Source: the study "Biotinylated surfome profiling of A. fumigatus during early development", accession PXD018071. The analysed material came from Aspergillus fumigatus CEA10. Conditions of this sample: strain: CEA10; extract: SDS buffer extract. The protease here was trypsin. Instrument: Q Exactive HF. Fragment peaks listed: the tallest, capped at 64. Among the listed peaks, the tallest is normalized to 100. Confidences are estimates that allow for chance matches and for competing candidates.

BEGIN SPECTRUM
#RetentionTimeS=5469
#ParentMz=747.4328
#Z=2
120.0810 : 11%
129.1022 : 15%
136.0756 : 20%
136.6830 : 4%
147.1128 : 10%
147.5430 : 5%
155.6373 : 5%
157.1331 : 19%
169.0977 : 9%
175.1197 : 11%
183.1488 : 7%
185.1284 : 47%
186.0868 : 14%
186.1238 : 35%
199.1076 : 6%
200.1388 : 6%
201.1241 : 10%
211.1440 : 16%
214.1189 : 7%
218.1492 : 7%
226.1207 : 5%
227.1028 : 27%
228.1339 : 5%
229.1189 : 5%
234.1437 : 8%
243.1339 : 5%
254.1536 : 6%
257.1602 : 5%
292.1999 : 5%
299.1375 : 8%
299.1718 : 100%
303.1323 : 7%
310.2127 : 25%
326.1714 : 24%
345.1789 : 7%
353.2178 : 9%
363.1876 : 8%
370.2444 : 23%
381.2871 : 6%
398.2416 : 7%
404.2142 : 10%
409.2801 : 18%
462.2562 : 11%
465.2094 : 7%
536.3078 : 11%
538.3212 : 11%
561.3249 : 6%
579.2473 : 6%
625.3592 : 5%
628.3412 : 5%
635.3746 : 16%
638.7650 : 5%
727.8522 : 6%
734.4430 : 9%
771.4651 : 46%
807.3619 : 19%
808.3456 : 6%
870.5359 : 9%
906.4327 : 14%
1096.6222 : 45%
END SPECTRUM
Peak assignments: y1-H2O 129.1022, y1 147.1128, a2 157.1331, b2 185.1284, y2 234.1437, b3 299.1718, internal VPL 310.2127, internal VPE 326.1714, y3-H2O 345.1789, y3 363.1876, a4 370.2444, b4 398.2416, internal VPLV 409.2801, y4 462.2562, internal PEVPL 536.3078, internal PLVVE 538.3212, y5 561.3249, internal PLVVES 625.3592, internal PEVPLV 635.3746, y7 771.4651, y8 870.5359, y10 1096.6222
Suggested sequence: IANVPEVPLVVESK
Match confidence: near certain
Formula: C68H116N16O21 | Precursor mass error: +0.6 ppm | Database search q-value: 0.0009 | Species: Aspergillus fumigatus | Observed mass: 1492.851 Da | Residues whose order the peaks leave open: I1-A2, P5-E6, P8-L9